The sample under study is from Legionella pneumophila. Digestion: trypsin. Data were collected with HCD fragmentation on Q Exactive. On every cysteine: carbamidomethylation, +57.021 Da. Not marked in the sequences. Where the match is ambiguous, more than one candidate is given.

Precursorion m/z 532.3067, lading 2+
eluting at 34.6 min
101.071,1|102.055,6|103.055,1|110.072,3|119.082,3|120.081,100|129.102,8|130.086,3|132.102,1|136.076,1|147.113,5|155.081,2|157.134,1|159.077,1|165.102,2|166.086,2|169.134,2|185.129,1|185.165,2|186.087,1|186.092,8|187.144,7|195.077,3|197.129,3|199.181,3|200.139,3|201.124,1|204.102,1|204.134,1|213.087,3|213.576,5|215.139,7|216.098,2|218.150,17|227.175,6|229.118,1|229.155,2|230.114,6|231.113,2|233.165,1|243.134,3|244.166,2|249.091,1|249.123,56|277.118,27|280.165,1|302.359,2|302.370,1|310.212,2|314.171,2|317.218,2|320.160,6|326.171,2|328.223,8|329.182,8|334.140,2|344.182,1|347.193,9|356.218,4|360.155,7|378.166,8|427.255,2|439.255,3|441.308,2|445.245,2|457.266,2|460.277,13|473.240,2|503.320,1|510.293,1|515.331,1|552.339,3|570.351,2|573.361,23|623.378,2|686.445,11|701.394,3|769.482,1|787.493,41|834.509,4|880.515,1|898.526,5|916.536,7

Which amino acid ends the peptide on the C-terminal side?
That is lysine (K).

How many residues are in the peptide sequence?
It has 9 residues.

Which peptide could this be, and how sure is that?
FETILLEAK
Probability correct: 99%

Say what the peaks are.
102.055 [immonium E], 120.081 [immonium F], 129.102 [y1-H2O], 130.086 [y1-NH3], 147.113 [y1], 187.144 [internal-TI-CO], 197.129 [internal-TI-H2O], 199.181 [internal-IL-CO], 200.139 [y2-H2O], 201.124 [y2-NH3], 215.139 [internal-TI], 218.150 [y2], 227.175 [internal-IL], 243.134 [internal-LE], 249.123 [a2], 277.118 [b2], 310.212 [internal-TIL-H2O], 314.171 [internal-LEA], 326.171 [internal-ETI-H2O], 328.223 [internal-TIL], 329.182 [y3-H2O], 344.182 [internal-ETI], 347.193 [y3], 356.218 [internal-LLE], 360.155 [b3-H2O], 378.166 [b3], 427.255 [internal-LLEA], 441.308 [internal-TILL], 457.266 [internal-ETIL], 460.277 [y4], 473.240 [b4-H2O], 573.361 [y5], 686.445 [y6], 769.482 [y7-H2O], 787.493 [y7], 898.526 [y8-H2O], 916.536 [y8]